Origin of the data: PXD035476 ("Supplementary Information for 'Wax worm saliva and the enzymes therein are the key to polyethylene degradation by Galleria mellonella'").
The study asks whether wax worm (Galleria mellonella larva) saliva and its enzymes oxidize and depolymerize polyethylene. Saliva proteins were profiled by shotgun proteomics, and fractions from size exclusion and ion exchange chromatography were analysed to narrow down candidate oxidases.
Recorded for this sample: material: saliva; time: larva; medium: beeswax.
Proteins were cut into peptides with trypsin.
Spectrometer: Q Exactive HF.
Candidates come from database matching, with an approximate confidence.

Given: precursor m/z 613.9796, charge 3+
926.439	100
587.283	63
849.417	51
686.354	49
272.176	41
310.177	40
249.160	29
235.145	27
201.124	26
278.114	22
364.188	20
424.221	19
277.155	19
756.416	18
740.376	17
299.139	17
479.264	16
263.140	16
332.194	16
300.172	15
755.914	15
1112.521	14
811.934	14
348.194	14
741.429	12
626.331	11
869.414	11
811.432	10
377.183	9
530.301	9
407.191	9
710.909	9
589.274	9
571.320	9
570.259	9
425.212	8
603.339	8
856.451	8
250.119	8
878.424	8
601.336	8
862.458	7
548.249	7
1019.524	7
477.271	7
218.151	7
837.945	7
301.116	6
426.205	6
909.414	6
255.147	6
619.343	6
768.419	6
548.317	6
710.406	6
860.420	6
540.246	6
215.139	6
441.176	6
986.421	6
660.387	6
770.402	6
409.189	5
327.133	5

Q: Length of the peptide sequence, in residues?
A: A total of 16 residues.

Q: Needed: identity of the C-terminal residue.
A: The residue is lysine (K).

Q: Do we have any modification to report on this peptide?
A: Nope.

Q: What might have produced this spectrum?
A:
#1 TVYLAASDGLYVYNYK - firm

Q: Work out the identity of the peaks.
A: 201.124 -> b2, 310.177 -> y2, 348.194 -> int YLA, 364.188 -> b3, 377.183 -> int VYN, 407.191 -> y3-NH3, 424.221 -> y3, 425.212 -> y6²⁺, 426.205 -> int YVY, 441.176 -> int YNY, 477.271 -> b4, 530.301 -> b5-H2O, 540.246 -> int YVYN, 548.317 -> b5, 570.259 -> y4-NH3, 587.283 -> y4, 601.336 -> b6-H2O, 619.343 -> b6, 686.354 -> y5, 849.417 -> y6, 860.420 -> b9-H2O, 878.424 -> b9, 1019.524 -> y8

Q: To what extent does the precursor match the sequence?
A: The calculated m/z equals 613.9770; accordingly, the error equals +4.3 ppm.

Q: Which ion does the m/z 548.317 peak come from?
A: That's b5 at m/z 548.317, in other words the first 5 residues (TVYLA), charge 1+.